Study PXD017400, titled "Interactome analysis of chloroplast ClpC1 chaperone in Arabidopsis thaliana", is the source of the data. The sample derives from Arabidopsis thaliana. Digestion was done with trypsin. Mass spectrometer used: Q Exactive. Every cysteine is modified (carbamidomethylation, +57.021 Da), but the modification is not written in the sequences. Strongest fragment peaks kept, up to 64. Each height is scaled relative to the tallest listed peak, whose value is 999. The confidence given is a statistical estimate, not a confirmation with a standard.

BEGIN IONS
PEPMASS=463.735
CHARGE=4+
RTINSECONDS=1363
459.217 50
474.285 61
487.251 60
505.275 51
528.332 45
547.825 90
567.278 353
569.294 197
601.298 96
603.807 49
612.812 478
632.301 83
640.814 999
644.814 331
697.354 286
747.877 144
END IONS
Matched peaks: 459.217 b5+; 474.285 y4+; 567.278 y9++; 640.814 y10++; 697.354 y11++; 747.877 y12++
Proposed sequence: VSGNTIFCLDRDGKNR
Confidence: 90%
Modifications: only the fixed ones
Chemical formula: C76H126N26O26S
Monoisotopic mass: 1850.9057 Da
Bonds covered: 5 of 15
Measured neutral mass: 1850.911 Da
Order taken from the database: V1-N4, C8-D12, G13-R16